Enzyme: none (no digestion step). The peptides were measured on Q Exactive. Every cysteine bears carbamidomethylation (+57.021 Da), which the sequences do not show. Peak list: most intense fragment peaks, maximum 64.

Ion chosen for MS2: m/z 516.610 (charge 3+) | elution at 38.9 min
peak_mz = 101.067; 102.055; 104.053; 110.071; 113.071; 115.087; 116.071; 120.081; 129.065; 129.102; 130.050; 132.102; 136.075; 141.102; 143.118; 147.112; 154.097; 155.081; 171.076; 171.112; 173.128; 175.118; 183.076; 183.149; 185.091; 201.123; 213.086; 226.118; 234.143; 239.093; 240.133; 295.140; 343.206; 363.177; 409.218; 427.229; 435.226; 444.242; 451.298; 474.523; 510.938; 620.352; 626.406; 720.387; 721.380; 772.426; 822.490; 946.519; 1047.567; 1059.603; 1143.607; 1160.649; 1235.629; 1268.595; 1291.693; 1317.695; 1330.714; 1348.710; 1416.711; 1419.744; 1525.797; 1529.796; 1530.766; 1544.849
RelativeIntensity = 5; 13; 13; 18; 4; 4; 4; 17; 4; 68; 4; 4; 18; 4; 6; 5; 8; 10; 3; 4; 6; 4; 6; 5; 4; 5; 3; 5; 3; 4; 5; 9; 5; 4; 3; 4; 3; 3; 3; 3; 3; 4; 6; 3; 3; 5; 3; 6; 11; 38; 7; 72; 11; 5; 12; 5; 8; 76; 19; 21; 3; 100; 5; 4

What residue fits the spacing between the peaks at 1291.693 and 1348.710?
The residue matching the gap of 57.017 is glycine (G), residue mass 57.021.

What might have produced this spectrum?
QAGMTGYGRPRQII (confidence 99%)

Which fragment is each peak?
* 104.053 = M immonium
* 129.065 = internal AG
* 132.102 = y1
* 136.075 = Y immonium
* 183.076 = b2-NH3
* 510.938 = parent-NH3^3
* 822.490 = y7-NH3
* 1059.603 = y9
* 1160.649 = y10
* 1291.693 = y11
* 1330.714 = y12-H2O
* 1348.710 = y12
* 1416.711 = b13
* 1419.744 = y13

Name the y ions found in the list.
y1, y9, y10, y11, y12 and y13.